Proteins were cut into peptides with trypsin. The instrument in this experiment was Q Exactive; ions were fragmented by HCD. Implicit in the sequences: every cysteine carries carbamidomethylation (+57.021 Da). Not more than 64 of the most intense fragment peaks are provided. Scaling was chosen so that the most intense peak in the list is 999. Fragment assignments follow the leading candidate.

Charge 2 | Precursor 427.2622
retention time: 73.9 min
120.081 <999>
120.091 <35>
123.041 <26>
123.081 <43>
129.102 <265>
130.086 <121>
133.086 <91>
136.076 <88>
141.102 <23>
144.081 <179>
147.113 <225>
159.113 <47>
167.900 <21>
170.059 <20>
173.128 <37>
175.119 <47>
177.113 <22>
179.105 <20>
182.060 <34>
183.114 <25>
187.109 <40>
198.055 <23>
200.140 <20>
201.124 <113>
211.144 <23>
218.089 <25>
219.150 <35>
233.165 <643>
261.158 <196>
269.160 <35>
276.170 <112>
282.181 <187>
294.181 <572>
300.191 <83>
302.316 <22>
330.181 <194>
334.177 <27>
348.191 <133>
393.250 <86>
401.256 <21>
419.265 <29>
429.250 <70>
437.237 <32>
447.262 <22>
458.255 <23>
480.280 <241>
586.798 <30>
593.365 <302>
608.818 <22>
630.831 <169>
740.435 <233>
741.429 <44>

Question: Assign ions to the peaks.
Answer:
147.11 y1 +K
294.18 y2 +F
393.25 y3 +V
480.28 y4 +S
593.37 y5 +L
740.44 y6 +F
261.16 b2 +IF
129.10 y1-H2O
130.09 y1-NH3
276.17 y2-H2O
233.17 a2
159.11 int SV-CO
173.13 int LS-CO
183.11 int LS-H2O
187.11 int SV
201.12 int LS
282.18 int LSV-H2O
300.19 int LSV
330.18 int FLS-H2O
334.18 int SVF
348.19 int FLS
447.26 int FLSV
120.08 F immonium

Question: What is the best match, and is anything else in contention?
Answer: IFLSVFK
Match probability: 0.99

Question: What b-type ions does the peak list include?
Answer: b2.

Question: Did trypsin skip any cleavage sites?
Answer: Count: 0.

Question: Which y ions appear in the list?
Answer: y1, y2, y3, y4, y5 and y6.

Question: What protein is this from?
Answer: Prostatic spermine-binding protein (Sbp, P15501), residues 44 to 50; the same sequence is also encoded elsewhere (other genes: 1).